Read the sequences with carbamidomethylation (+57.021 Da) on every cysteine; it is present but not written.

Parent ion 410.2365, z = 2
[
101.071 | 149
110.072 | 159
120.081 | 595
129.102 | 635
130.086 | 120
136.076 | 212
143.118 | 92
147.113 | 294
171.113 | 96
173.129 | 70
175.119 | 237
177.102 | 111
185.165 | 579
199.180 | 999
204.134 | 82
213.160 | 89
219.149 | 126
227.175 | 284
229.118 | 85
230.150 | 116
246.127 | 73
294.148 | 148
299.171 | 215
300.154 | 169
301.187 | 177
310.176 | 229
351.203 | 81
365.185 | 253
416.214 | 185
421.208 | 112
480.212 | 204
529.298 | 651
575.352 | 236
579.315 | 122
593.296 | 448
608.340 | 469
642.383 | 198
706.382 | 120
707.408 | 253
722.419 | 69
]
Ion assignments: 147.113 (y1), 294.148 (y2), 365.185 (y3), 480.212 (y4), 593.296 (y5), 706.382 (y6), 227.175 (b2), 129.102 (y1-H2O), 130.086 (y1-NH3), 230.150 (y2-CH4SO), 301.187 (y3-CH4SO), 416.214 (y4-CH4SO), 529.298 (y5-CH4SO), 642.383 (y6-CH4SO), 199.180 (a2), 300.154 (LDA internal)
ID: LLLDAM[Oxidation]K [0.99]
Modified residues: oxidation on M6; Calculated monoisotopic mass: 818.4572 Da; Mass error: +1.5 ppm; Intensity explained: 52%; Stretches of unproven order: none

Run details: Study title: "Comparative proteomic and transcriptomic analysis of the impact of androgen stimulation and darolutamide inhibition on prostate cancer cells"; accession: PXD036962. Sample: Homo sapiens. Sample conditions: strain: VCaP; material: prostate cancer cell line. Proteins were subjected to digestion with trypsin. The fragmentation method was HCD, and the measurements were made on Q Exactive Plus.